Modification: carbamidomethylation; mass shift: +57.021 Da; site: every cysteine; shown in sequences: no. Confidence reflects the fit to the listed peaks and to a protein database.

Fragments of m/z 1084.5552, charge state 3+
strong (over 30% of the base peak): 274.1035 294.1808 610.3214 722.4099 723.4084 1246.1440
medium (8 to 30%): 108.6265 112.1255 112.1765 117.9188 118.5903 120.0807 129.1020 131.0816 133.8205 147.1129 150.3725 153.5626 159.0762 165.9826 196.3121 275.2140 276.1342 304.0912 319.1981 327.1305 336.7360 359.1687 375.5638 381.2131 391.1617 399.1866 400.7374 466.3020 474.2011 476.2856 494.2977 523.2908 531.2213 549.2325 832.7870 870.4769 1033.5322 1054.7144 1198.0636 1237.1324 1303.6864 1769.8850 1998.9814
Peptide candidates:
1. SADAFGVLPPVSILDSEQTKYYFLSGFTAK, probability 90%
Mods: none | Formula: C152H227N33O46 | Theoretical neutral mass: 3250.6438 Da | Precursor mass error: -0.0 ppm | Bonds covered: 12 of 29 | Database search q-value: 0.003 | Protein: Phosphoenolpyruvate carboxykinase (ATP) (pckA, A0A2D3L7E1) | Protein positions: 358-387 | Protein's organism: Prevotella intermedia | Precursor neutral mass: 3250.644 Da | Peptide ends: one end was not made by the enzyme
Ion assignments: 147.11: y1 | 319.20: y3 | 523.29: y5 | 610.32: y6 | 723.41: y7 | 870.48: y8 | 1033.53: y9 | 1769.89: y15 | 1246.14: y22^2 | 159.08: b2 | 274.10: b3 | 549.23: b6 | 129.10: y1-H2O | 1237.13: y22-H2O^2 | 327.13: b4-H2O | 474.20: b5-H2O | 531.22: b6-H2O | 131.08: a2 | 276.13: int(AFG) | 294.18: int(PPV) | 381.21: int(PPVS) | 391.16: int(DAFG) | 494.30: int(PPVSI) | 120.08: Imm-F

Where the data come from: The sample is from Prevotella intermedia ATCC 25611 = DSM 20706. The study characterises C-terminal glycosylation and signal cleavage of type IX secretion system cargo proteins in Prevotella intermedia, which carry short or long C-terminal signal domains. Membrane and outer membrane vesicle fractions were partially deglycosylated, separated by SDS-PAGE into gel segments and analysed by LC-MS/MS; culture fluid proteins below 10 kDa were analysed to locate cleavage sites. Experimental condition: strain: ATCC 25611; medium: brain-heart infusion and tryptic soy broth with hemin, vitamin K and cysteine; time: 24 h growth. Cleaved with trypsin. The mass spectrometer used for acquisition was Orbitrap Fusion Lumos.